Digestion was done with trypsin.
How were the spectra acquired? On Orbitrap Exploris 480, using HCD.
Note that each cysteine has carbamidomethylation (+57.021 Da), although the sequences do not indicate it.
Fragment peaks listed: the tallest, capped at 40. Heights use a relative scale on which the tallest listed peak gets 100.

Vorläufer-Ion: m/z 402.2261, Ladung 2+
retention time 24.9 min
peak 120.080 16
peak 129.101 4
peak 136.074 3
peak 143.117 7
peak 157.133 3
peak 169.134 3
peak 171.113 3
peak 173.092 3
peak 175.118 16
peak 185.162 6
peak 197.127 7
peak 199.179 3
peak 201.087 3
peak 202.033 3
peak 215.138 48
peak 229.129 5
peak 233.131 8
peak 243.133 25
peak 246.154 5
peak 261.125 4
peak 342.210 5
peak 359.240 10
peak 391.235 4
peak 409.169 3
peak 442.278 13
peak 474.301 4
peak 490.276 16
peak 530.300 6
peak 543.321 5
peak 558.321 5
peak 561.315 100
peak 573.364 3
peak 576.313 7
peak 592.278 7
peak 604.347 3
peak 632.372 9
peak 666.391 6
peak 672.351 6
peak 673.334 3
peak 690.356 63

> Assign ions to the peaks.
y1: 175.12
y2: 246.15
y3: 359.24
y4: 490.28
y5: 561.32
y6: 690.36
b2: 243.13
y2-NH3: 229.13
y3-NH3: 342.21
y6-H2O: 672.35
y6-NH3: 673.33
a2: 215.14
int. EA-CO: 173.09
int. EA: 201.09

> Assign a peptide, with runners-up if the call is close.
IEAMLAR [confident, 99%]

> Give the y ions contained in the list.
y1, y2, y3, y4, y5 and y6.

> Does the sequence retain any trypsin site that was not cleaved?
It has none.